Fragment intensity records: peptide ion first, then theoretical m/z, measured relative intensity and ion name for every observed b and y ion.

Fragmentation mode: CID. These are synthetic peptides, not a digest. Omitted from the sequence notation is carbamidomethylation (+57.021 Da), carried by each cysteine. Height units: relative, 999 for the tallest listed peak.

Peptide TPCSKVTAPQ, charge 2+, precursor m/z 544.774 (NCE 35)
199.1077 30 b2
244.1292 769 y2
315.1663 120 y3
359.1384 30 b3
416.2140 50 y4
423.2129 30 b8²⁺
445.7237 250 y8²⁺
446.1704 110 b4
471.7393 170 b9²⁺
494.2500 490 y9²⁺
515.2824 70 y5
574.2654 40 b5
643.3774 50 y6
673.3338 100 b6
730.4094 170 y7
774.3815 150 b7
845.4186 999 b8
890.4400 150 y8
942.4713 20 b9

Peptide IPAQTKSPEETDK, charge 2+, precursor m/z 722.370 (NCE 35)
262.1397 40 y2
282.1812 60 b3
363.1874 170 y3
410.2398 100 b4
467.2298 20 y8²⁺
492.2300 100 y4
511.2875 130 b5
541.2798 40 b10²⁺
581.7830 90 y10²⁺
617.3015 270 y11²⁺
621.2726 549 y5
639.3824 220 b6
649.3171 300 b12²⁺
665.8279 999 y12²⁺
805.3574 470 y7
823.4672 50 b8
933.4524 200 y8
952.5098 110 b9
1034.5000 260 y9
1081.5524 130 b10
1162.5586 70 y10
1182.6001 50 b11
1233.5957 110 y11
1297.6271 90 b12
1330.6486 20 y12

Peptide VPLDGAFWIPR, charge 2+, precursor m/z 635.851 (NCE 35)
197.1284 20 b2
272.1717 170 y2
310.2125 20 b3
385.2558 150 y3
425.2395 90 b4
482.2609 10 b5
537.7902 10 y9²⁺
553.2980 60 b6
571.3351 150 y4
586.3166 999 y10²⁺
700.3665 40 b7
718.4035 220 y5
789.4406 60 y6
846.4621 230 y7
886.4457 60 b8
961.4890 290 y8
999.5298 130 b9
1074.5731 240 y9
1171.6259 40 y10

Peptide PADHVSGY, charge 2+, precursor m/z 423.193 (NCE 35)
169.0972 50 b2
182.0812 639 y1
239.1026 460 y2
260.6294 70 b5²⁺
281.6346 50 y5²⁺
284.1241 60 b3
304.1454 330 b6²⁺
326.1347 440 y3
332.6561 360 b7²⁺
520.2514 999 b5
562.2620 30 y5
607.2834 440 b6
664.3049 340 b7
677.2889 150 y6
748.3260 160 y7